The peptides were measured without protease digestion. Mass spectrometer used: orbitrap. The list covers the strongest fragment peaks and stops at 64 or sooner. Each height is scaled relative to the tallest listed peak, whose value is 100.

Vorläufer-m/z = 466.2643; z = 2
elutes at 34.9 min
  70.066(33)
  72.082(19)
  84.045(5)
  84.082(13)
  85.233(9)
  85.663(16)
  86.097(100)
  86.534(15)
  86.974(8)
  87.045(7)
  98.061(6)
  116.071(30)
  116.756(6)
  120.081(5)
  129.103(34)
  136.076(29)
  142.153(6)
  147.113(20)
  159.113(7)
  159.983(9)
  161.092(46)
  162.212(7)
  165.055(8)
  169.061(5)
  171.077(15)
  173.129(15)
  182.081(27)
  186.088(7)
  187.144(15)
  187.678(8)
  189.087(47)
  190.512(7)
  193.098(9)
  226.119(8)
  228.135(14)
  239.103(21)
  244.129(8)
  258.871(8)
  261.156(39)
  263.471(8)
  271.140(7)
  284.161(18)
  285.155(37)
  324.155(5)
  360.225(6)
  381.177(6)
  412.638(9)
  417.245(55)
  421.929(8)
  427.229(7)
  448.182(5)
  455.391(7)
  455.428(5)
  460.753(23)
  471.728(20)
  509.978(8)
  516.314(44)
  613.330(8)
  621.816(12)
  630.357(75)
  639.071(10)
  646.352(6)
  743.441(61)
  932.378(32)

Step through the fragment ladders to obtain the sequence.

A precursor at m/z 466.2643 with charge 2+ means a neutral mass of 930.514 Da.

The y series goes from the C-terminus, and its starting value is water plus a proton (19.018):
y1 147.113: +128.095 = K
y2 261.156: +114.043 = N
y3 360.225: +99.069 = V
y4 417.245: +57.020 = G
y5 516.314: +99.069 = V
y6 630.357: +114.043 = N
y7 743.441: +113.084 = L/I
Subtract the last y ion from the whole peptide (MH+): 188.08 = a gap that fits G + M, or S + T (order open)

Combined: [188.08 Da]LNVGVNK. These steps give only the mass of each gap. L = Leu or Ile.

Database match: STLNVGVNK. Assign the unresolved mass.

The gap of 188.08 is ST, calculated 188.080.
Total: 930.513 Da calculated, 930.514 Da from the precursor.

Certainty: 99%
Annotated peaks: 72.082 Imm-V, 84.082 Imm-K-NH3, 86.097 Imm-L/I, 129.103 y1-H2O, 147.113 y1, 161.092 a2, 171.077 b2-H2O, 189.087 b2, 228.135 internal LN, 244.129 y2-NH3, 261.156 y2, 271.140 internal NVG, 284.161 b3-H2O, 360.225 y3, 417.245 y4, 516.314 y5, 613.330 y6-NH3, 630.357 y6, 743.441 y7